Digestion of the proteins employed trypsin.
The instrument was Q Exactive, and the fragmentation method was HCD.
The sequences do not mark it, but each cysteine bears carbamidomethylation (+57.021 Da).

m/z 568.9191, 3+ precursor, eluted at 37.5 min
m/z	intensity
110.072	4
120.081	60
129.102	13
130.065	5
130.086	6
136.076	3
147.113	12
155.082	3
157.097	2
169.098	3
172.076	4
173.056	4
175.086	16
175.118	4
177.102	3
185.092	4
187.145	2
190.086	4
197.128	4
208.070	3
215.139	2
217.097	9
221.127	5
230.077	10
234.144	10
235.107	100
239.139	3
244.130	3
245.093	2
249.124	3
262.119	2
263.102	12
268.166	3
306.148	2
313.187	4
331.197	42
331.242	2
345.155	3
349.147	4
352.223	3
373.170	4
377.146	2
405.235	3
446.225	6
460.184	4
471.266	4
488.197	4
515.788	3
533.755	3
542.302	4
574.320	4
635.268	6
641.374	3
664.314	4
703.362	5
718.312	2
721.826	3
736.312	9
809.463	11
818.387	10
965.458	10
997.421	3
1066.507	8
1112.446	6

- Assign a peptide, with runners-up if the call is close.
  DFDGGFTFDEKDPSK
Est. probability: 0.99

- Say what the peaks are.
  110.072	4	n/a
120.081	60	immonium F
129.102	13	y1-18
130.065	5	n/a
130.086	6	y1-17
136.076	3	n/a
147.113	12	y1
155.082	3	n/a
157.097	2	y3-18(2+)
169.098	3	n/a
172.076	4	n/a
173.056	4	internal DG
175.086	16	n/a
175.118	4	n/a
177.102	3	n/a
185.092	4	internal PS
187.145	2	n/a
190.086	4	n/a
197.128	4	n/a
208.070	3	n/a
215.139	2	n/a
217.097	9	n/a
221.127	5	internal FT-28
230.077	10	internal DGG
234.144	10	y2
235.107	100	a2
239.139	3	n/a
244.130	3	internal KD
245.093	2	b2-18
249.124	3	internal FT
262.119	2	internal GGF
263.102	12	b2
268.166	3	n/a
306.148	2	internal GFT
313.187	4	y3-18
331.197	42	y3
331.242	2	n/a
345.155	3	n/a
349.147	4	n/a
352.223	3	n/a
373.170	4	internal DEK
377.146	2	internal FDGG
405.235	3	n/a
446.225	6	y4
460.184	4	n/a
471.266	4	n/a
488.197	4	internal DEKD
515.788	3	n/a
533.755	3	y9(2+)
542.302	4	n/a
574.320	4	y5
635.268	6	n/a
641.374	3	n/a
664.314	4	y12(2+)
703.362	5	y6
718.312	2	n/a
721.826	3	y13(2+)
736.312	9	n/a
809.463	11	n/a
818.387	10	y7
965.458	10	y8
997.421	3	n/a
1066.507	8	y9
1112.446	6	n/a

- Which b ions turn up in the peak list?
  b2.

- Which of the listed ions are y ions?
  y1, y2, y3, y4, y5, y6, y7, y8, y9, y12 and y13.

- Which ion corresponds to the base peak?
  The peak at m/z 235.107 is a2: the first 2 residues (DF), charge 1+, minus CO.